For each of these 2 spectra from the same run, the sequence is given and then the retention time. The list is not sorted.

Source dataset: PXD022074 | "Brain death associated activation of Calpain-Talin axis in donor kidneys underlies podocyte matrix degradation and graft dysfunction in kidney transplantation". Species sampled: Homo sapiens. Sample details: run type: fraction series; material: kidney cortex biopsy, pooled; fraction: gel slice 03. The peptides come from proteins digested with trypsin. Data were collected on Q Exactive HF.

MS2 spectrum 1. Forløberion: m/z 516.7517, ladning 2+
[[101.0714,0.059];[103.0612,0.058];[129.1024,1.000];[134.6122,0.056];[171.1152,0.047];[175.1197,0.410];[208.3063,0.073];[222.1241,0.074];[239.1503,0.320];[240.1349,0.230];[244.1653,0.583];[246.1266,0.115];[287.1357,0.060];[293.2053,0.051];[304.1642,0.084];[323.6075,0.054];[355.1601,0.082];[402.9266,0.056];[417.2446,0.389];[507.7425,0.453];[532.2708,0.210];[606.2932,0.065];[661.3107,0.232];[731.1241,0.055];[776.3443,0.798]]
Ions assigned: 175.1197 is y1+ +R | 304.1642 is y2+ +E | 417.2446 is y3+ +L | 532.2708 is y4+ +D | 661.3107 is y5+ +E | 776.3443 is y6+ +D | 287.1357 is y2-NH3+ | 239.1503 is b2-H2O+ | 240.1349 is b2-NH3+ | 355.1601 is b3-NH3+ | 101.0714 is a1+ | 507.7425 is prec-H2O++
Match: QKDEDLER (99%)
RT: 20.8 min

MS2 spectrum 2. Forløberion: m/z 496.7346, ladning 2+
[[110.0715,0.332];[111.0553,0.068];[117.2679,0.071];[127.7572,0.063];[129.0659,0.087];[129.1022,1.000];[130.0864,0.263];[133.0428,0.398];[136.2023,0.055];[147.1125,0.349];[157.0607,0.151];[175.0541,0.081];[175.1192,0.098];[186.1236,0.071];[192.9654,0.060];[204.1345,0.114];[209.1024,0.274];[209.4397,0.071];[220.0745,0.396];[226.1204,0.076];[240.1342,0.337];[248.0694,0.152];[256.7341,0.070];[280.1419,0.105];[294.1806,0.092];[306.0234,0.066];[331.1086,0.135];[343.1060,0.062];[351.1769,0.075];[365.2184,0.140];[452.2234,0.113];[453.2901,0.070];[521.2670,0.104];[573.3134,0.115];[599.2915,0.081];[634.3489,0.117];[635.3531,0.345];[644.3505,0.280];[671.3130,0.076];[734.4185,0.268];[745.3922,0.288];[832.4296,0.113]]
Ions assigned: 147.1125 is y1+ +K | 294.1806 is y2+ +F | 365.2184 is y3+ +A | 573.3134 is y5+ +AH | 644.3505 is y6+ +A | 745.3922 is y7+ +T | 832.4296 is y8+ +S | 248.0694 is b2+ +C[Carbamidomethyl]S | 129.1022 is y1-H2O+ | 130.0864 is y1-NH3+ | 331.1086 is b3-H2O+ | 133.0428 is a1+ | 220.0745 is a2+ | 209.1024 is int AH | 280.1419 is int AAH | 351.1769 is int AAHA | 110.0715 is immonium H
Match: C[Carbamidomethyl]STAAHAFK (99%)
RT: 21.8 min